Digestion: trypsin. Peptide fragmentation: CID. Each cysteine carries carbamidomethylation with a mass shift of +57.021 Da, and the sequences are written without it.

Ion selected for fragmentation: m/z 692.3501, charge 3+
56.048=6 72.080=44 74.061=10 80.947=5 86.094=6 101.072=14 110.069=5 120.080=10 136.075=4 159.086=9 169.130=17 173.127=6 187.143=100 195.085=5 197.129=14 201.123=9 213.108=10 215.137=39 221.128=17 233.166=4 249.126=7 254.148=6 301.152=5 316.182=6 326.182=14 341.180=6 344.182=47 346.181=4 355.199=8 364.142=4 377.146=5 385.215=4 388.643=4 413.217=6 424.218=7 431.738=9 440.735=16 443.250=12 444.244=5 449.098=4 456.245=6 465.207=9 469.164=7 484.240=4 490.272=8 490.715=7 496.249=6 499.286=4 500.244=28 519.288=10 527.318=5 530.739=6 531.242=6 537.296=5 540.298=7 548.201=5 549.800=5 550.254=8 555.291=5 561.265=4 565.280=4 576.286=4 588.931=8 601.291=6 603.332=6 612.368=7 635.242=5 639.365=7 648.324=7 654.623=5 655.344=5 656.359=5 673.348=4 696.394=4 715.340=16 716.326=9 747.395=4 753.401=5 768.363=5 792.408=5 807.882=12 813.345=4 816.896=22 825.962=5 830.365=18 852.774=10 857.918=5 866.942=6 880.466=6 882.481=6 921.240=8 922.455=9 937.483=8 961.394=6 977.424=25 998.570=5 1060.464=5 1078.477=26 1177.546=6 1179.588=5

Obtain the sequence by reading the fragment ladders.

The neutral mass is 2074.028 Da for the 3+ precursor at m/z 692.3501.

Series: y; read from: C-terminus; start: water plus a proton (19.018):
y? 326.182: +307.164 = a gap, not read here
y? 413.217: +87.035 = S
y? 500.244: +87.027 = S
y? 601.291: +101.047 = T
y? 715.340: +114.049 = N
y? 830.365: +115.025 = D
y? 977.424: +147.059 = F
y? 1078.477: +101.053 = T
y? 1177.546: +99.069 = V
Beyond the last y ion, up to the whole peptide (MH+): 897.49 = a gap, not read here

With a proton (1.007) as the starting point, the b ladder from the N-terminus reads:
b2 215.137: +214.130 = a gap (could be L/I + T, in either order)
b3 344.182: +129.045 = E
b4 443.250: +99.068 = V
b5 540.298: +97.048 = P
b6 639.365: +99.067 = V
b7 696.394: +57.029 = G

Joining the ladders at b 696.394 and y 1177.546: 202.10 = a mass that would fit T + T

Together the steps give [gap 214.130]EVPVG[gap 202.10]VTFDNTSS[gap 307.164], with each open stretch written as its mass.

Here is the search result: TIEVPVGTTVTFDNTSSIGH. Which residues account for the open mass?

214.130 = TI (calculated 214.132)
202.10 = TT (calculated 202.095)
307.164 = IGH (calculated 307.164)
Peptide mass: 2074.022 Da (calculated).

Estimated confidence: confident
Interpreted peaks: 72.080 (immonium V); 74.061 (a1); 86.094 (immonium L/I); 110.069 (immonium H); 120.080 (immonium F); 173.127 (internal-TV-CO); 187.143 (a2); 197.129 (b2-H2O); 201.123 (internal-TV); 215.137 (b2); 254.148 (internal-PVG); 301.152 (y6^2); 316.182 (a3); 326.182 (y3); 344.182 (b3); 355.199 (internal-PVGT); 377.146 (internal-FDN); 413.217 (y4); 443.250 (b4); 456.245 (internal-PVGTT); 500.244 (y5); 530.739 (y10-H2O^2); 531.242 (y10-H2O^2 iso1); 540.298 (b5); 601.291 (y6); 639.365 (b6); 696.394 (b7); 715.340 (y7); 768.363 (y15^2); 807.882 (y16-H2O^2); 813.345 (y8-NH3); 816.896 (y16^2); 830.365 (y8); 857.918 (y17-NH3^2); 880.466 (b9-H2O); 922.455 (y18-NH3^2); 977.424 (y9); 1060.464 (y10-H2O); 1078.477 (y10); 1177.546 (y11)